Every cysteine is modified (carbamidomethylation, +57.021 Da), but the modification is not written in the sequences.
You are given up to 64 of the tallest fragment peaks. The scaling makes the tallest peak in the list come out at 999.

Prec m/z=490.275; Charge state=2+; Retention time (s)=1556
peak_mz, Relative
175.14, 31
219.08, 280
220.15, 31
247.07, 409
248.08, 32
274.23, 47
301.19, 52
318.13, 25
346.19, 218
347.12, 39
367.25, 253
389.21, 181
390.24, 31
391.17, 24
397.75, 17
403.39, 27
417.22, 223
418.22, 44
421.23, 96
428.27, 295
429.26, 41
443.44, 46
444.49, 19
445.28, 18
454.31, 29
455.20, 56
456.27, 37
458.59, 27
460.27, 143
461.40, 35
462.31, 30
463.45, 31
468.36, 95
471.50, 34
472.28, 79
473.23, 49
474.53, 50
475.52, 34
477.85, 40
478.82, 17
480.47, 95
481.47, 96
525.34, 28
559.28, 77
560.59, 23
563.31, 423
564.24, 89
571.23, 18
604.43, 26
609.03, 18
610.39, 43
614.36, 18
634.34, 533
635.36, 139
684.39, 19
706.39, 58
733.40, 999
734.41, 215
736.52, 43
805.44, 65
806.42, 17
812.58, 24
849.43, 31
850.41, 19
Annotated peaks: 175.14 y1, 219.08 a2, 247.07 b2, 274.23 y2, 346.19 b3, 367.25 y7(2+), 389.21 a4, 417.22 b4, 418.22 b4+i, 421.23 y3, 460.27 a5, 481.47 parent-18(2+), 559.28 b6, 563.31 y5, 564.24 y5+i, 634.34 y6, 635.36 y6+i, 706.39 b7, 733.40 y7, 734.41 y7+i, 805.44 b8, 806.42 b8+i
Proposed sequence: FVVAAAM[+15.9949]VR
ID confidence: secure, 99%
Modifications: oxidation on M7
Calculated mass: 978.5321 Da
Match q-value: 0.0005
Residues the ladder does not order: F1-V2

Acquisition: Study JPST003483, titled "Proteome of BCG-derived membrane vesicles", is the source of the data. The origin of the sample is Mycobacterium tuberculosis variant bovis BCG. The sample: strain: BCG; material: membrane vesicles; extract: SDS-PAGE in-gel tryptic digest. The enzyme used for digestion was trypsin. The measurements were made on LTQ Orbitrap Velos Pro. Fragment tolerance: 0.5 m/z.